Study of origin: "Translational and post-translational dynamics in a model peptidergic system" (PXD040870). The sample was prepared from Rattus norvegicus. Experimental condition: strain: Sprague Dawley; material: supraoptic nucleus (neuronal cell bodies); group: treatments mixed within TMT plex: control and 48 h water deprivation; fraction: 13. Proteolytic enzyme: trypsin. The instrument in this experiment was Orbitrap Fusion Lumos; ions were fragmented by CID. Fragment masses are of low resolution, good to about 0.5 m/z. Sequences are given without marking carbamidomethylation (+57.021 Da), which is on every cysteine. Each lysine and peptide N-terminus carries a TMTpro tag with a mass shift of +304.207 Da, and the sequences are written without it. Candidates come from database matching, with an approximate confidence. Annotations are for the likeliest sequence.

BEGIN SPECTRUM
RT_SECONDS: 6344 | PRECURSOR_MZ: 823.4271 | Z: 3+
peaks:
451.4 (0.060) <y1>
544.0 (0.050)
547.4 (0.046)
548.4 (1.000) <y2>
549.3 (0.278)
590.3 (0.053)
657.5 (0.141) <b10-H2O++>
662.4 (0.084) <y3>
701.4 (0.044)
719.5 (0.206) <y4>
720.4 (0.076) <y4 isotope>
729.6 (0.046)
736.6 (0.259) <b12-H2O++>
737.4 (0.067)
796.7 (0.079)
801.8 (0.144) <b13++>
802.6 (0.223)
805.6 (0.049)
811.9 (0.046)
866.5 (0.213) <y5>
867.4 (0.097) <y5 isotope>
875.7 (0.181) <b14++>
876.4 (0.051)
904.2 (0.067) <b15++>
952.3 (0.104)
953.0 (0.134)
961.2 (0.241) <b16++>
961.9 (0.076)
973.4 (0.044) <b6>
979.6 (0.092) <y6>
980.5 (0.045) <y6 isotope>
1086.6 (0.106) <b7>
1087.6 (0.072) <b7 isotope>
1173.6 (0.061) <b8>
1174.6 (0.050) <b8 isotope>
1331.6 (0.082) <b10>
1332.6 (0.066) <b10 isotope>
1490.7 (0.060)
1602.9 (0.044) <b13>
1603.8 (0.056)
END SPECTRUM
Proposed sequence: FDSFGDLSSASAIM(+15.99)GNPK [99%]
PTMs: oxidation on M14 | Calculated mass: 2467.2550 Da | Intensity explained: 70% | Bond coverage: 10 of 17 | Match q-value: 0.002 | Measured neutral mass: 2467.259 Da | Peptide ends: one end was not made by the enzyme